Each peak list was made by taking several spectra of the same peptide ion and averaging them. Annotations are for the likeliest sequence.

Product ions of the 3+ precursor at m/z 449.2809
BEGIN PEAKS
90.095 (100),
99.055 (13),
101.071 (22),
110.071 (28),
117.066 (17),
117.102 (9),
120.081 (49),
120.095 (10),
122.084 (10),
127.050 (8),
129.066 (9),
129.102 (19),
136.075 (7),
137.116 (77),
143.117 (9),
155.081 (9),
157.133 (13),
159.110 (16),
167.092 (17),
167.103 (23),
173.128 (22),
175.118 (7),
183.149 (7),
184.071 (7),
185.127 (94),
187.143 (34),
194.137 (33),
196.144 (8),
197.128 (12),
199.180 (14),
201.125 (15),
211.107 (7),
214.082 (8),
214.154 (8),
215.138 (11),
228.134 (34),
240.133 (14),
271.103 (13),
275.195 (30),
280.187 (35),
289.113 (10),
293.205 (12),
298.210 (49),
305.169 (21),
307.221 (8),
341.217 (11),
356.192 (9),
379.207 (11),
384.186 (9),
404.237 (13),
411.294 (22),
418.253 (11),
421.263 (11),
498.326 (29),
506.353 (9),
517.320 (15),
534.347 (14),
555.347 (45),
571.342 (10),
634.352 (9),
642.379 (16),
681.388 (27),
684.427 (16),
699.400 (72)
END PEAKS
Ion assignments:
y1 +R(+10.01): 185.127
y2 +L: 298.210
y3 +I: 411.294
y4 +S: 498.326
y5 +G: 555.347
y6 +S: 642.379
y7 +G: 699.400
b2 +GK(+8.01): 194.137
b3 +V: 293.205
b4 +Q: 421.263
b5 +L: 534.347
y7-H2O: 681.388
b3-H2O: 275.195
b4-NH3: 404.237
b5-NH3: 517.320
a5: 506.353
internal GSGS: 289.113
internal VQL: 341.217
immonium Q: 101.071
Possible peptides: {"GK(+8.01)VQLLGSGSILR(+10.01)": "99%"}
Matched intensity: 40% | Bonds covered: 11 of 12 | Taxon: Escherichia coli | Order not fixed by the main ion series: G1-K2

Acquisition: The sample was prepared from Escherichia coli. Ions fragmented via HCD.